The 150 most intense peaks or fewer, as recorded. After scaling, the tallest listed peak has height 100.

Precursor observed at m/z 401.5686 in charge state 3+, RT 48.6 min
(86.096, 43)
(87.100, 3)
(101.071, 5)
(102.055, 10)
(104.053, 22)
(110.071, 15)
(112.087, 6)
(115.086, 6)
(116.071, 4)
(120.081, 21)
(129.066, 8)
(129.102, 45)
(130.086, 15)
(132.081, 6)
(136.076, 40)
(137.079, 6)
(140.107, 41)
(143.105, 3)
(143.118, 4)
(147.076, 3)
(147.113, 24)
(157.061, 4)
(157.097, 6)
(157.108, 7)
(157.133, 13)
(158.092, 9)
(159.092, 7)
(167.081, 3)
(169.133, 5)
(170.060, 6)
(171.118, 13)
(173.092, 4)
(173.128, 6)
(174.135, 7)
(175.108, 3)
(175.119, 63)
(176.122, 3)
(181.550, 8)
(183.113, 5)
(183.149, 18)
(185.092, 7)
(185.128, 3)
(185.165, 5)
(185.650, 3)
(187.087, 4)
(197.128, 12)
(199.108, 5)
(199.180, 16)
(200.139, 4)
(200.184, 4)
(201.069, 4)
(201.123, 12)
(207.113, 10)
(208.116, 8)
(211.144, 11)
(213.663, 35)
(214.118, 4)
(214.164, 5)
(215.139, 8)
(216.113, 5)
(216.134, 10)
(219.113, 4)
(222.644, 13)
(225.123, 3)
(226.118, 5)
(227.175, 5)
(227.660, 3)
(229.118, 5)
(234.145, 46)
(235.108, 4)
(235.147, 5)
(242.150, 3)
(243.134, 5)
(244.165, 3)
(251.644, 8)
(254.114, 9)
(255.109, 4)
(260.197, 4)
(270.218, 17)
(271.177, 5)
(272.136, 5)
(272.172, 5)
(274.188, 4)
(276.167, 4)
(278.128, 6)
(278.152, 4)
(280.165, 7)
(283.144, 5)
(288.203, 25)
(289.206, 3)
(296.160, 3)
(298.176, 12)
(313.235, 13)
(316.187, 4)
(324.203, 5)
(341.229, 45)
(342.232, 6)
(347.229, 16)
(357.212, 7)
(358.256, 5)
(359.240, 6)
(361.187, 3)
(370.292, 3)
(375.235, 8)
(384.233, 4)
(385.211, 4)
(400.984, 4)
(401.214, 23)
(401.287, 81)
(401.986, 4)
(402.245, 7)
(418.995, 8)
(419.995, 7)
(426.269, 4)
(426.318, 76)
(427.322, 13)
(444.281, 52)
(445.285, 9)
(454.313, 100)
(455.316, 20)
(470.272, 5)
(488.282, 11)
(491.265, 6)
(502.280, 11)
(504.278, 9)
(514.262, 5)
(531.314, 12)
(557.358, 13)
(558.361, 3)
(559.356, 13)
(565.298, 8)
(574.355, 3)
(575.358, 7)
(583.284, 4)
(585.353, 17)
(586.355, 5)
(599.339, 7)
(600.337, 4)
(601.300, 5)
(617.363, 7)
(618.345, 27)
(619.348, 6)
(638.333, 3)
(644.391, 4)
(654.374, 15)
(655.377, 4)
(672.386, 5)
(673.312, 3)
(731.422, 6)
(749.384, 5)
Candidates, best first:
- RK[+56.0262]IMSSPLSK - very likely, 90%
Modified residues: propionylation on K2
Calculated monoisotopic mass: 1201.6853 Da
Intensity explained: 48%
Bonds covered: 8 of 9
Neutral mass: 1201.684 Da
Residues whose order the peaks leave open: R1-K2
Peak identities:
86.10  imm. L/I
87.10  imm. L/I M+1
104.05  imm. M
112.09  imm. R-NH3
129.10  y1-H2O
130.09  y1-NH3
147.11  y1
157.10  int(SP-CO)
167.08  int(SP-H2O)
171.12  b2++
173.13  int(LS-CO)
183.11  int(LS-H2O)
183.15  int(PL-CO)
185.09  int(SP)
201.12  int(LS)
211.14  int(PL)
216.13  y2-H2O
222.64  y4++
227.66  b3++
234.15  y2
235.15  y2 M+1
280.17  int(SPL-H2O)
298.18  int(SPL)
313.24  a2
324.20  b2-NH3
341.23  b2
342.23  b2 M+1
347.23  y3
385.21  int(SSPL)
426.27  y4-H2O
426.32  a3
427.32  a3 M+1
444.28  y4
445.29  y4 M+1
454.31  b3
455.32  b3 M+1
531.31  y5
557.36  a4
558.36  a4 M+1
585.35  b4
586.36  b4 M+1
618.35  y6
619.35  y6 M+1
644.39  a5
654.37  b5-H2O
655.38  b5-H2O M+1
672.39  b5
749.38  y7

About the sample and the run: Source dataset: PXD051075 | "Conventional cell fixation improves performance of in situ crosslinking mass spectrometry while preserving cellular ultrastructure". Species in the dataset: Escherichia coli and Homo sapiens. Experimental condition: strain: A549; material: cells; treatment: 4% formaldehyde fixation; dose: 1 mM labeling reagent; time: 30 min labeling; medium: Ham's F-12K with 10% FBS. For digestion, trypsin was used. The instrument in this experiment was Orbitrap Eclipse; ions were fragmented by HCD.